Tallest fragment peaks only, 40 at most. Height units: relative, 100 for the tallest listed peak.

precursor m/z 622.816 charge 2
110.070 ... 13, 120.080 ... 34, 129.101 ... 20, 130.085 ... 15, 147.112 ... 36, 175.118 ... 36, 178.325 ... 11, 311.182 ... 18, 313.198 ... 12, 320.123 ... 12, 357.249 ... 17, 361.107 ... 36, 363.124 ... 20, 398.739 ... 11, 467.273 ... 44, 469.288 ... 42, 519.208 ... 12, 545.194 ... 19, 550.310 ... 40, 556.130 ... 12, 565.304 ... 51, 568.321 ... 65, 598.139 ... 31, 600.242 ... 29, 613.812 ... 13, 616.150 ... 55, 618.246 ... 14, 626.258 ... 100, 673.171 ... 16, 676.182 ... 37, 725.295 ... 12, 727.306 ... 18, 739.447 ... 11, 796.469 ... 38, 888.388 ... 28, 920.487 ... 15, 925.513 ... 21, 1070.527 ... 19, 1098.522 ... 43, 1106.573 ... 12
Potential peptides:
1) DGFEGPREPIK (confidence 50%)
2) DGFEGPREPLK (confidence 50%)
Peak identities for the leading candidate:
120.080  imm(F)
129.101  y1-H2O
130.085  y1-NH3
147.112  y1
311.182  int GPR
320.123  b3
357.249  y3
398.739  y7²⁺
565.304  y10²⁺
613.812  parent-H2O²⁺
739.447  y6
796.469  y7
888.388  b8
925.513  y8
1070.527  a10
1098.522  b10

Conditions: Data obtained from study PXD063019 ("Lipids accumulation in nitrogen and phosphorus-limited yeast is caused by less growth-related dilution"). The study's record names Yarrowia lipolytica and Rhodotorula toruloides. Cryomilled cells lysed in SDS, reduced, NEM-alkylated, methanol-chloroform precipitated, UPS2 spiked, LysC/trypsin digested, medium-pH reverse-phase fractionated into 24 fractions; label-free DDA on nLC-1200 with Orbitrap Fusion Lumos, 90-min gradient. Sample details: strain: IFO0880; material: cells; method: label-free data-dependent acquisition, Orbitrap Fusion Lumos. Protein cleavage by trypsin. Fragmentation | HCD.